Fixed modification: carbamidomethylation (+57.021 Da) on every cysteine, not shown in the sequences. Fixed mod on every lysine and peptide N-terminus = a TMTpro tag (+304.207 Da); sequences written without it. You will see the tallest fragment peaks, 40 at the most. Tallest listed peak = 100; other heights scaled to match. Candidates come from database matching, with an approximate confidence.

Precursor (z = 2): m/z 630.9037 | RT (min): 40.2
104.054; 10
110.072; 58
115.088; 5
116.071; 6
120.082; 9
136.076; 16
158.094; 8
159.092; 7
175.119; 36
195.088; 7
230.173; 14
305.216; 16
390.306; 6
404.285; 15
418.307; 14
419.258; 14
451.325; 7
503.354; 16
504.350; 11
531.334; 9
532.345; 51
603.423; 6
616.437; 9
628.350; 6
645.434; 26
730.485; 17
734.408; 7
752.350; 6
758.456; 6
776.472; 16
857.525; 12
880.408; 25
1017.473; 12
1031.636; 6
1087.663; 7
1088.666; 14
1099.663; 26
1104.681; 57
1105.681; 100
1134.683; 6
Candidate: VVINVSGLR
Reliability: firm, 98%
Other possibilities: nothing close
Molecular formula: C50[13C]7H102N14[15N]2O15
Precursor error: +3.4 ppm
Matched intensity: 21%
Source protein: Potassium voltage-gated channel subfamily A member 4 (Kcna4, Q61423)
Protein's organism: Mus musculus
Annotation: 175.119: y1+; 730.485: b4+; 503.354: b2+; 305.216: cleaved tag; 404.285: b1+; 857.525: y8+; 531.334: y5+; 616.437: b3+; 158.094: y1-NH3+; 758.456: y7+; 628.350: y6-NH3+
Probable second peptide in the scan: NLLMVHGAWNYNR/3 at m/z 631.34, with 532.345: b2+; 752.350: y5+; 776.472: b4+; 880.408: y7+; 1017.473: y8+

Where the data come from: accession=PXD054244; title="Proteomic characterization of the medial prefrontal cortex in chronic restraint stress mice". The sample analysed here came from Mus musculus. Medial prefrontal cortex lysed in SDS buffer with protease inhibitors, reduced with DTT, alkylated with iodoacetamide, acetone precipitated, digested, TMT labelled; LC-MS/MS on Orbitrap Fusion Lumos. Sample details: material: medial prefrontal cortex. Proteolytic enzyme: trypsin. Acquired on Orbitrap Fusion Lumos.